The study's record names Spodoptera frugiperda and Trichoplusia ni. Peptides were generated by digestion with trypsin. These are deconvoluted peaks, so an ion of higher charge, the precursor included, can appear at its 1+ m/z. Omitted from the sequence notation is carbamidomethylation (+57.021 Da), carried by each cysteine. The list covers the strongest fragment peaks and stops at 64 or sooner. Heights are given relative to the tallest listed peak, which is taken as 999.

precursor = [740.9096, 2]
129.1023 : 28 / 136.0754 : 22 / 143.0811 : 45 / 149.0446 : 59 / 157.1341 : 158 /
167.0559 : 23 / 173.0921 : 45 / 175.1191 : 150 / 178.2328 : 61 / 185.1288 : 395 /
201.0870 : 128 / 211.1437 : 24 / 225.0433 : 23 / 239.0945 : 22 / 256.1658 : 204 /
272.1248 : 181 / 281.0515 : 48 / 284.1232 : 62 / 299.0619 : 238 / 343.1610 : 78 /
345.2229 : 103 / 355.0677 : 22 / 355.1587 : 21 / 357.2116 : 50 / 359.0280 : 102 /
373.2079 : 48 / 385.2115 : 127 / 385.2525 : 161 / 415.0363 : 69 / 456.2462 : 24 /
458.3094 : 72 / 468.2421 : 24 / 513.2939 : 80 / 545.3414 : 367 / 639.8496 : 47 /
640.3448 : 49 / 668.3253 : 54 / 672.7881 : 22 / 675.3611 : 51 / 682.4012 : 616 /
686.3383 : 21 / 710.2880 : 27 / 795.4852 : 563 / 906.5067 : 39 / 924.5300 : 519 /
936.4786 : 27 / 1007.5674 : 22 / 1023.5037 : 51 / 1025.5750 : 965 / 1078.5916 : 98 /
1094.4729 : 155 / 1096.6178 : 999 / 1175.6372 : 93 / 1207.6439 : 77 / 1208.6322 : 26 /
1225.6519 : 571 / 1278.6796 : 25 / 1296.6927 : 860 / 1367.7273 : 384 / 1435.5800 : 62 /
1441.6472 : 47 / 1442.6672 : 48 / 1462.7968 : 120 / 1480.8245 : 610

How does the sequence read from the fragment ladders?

The precursor at m/z 740.9096, charge 2+, has a neutral mass of 1479.805 Da.

For the y series, read from the C-terminus and start from water plus a proton (19.018):
y1 175.1191: +156.1013 = R
y3 345.2229: +170.1038 = a gap (could be A + V, or G + L/I, in either order)
y4 458.3094: +113.0865 = L/I
y5 545.3414: +87.0320 = S
y6 682.4012: +137.0598 = H
y7 795.4852: +113.0840 = L/I
y8 924.5300: +129.0448 = E
y9 1025.5750: +101.0450 = T
y10 1096.6178: +71.0428 = A
y11 1225.6519: +129.0341 = E
y12 1296.6927: +71.0408 = A
y13 1367.7273: +71.0346 = A
Going from the last y ion to the whole peptide (MH+): 113.08 = L/I

In the b series, reading runs from the N-terminus and begins at a proton (1.007):
b2 185.1288: +184.1215 = a gap (could be A + L/I, in either order)
b3 256.1658: +71.0370 = A
b4 385.2115: +129.0457 = E
b5 456.2462: +71.0347 = A
b7 686.3383: +230.0921 = a gap (could be E + T, or M + V, in either order)
b9 936.4786: +250.1403 = a gap (could be H + L/I, in either order)
b10 1023.5037: +87.0251 = S

Partial sequence: LAAEATELHSL[170.1038 Da]R. L stands for leucine or isoleucine, which have the same mass.

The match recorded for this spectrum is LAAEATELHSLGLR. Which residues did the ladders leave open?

170.1038 = GL (calculated 170.106)
Peptide mass: 1479.805 Da (calculated).

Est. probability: 99%
Fragment assignments: 143.0811 [AA internal], 157.1341 [a2], 173.0921 [AT internal], 175.1191 [y1], 185.1288 [b2], 201.0870 [AE internal], 256.1658 [b3], 272.1248 [AAE internal], 343.1610 [AAEA internal], 345.2229 [y3], 357.2116 [a4], 385.2115 [b4], 456.2462 [b5], 458.3094 [y4], 513.2939 [y9++], 545.3414 [y5], 639.8496 [y12-H2O++], 668.3253 [b7-H2O], 675.3611 [y13-H2O++], 682.4012 [y6], 686.3383 [b7], 795.4852 [y7], 924.5300 [y8], 936.4786 [b9], 1007.5674 [y9-H2O], 1023.5037 [b10], 1025.5750 [y9], 1096.6178 [y10], 1207.6439 [y11-H2O], 1208.6322 [y11-NH3], 1225.6519 [y11], 1278.6796 [y12-H2O], 1296.6927 [y12], 1367.7273 [y13]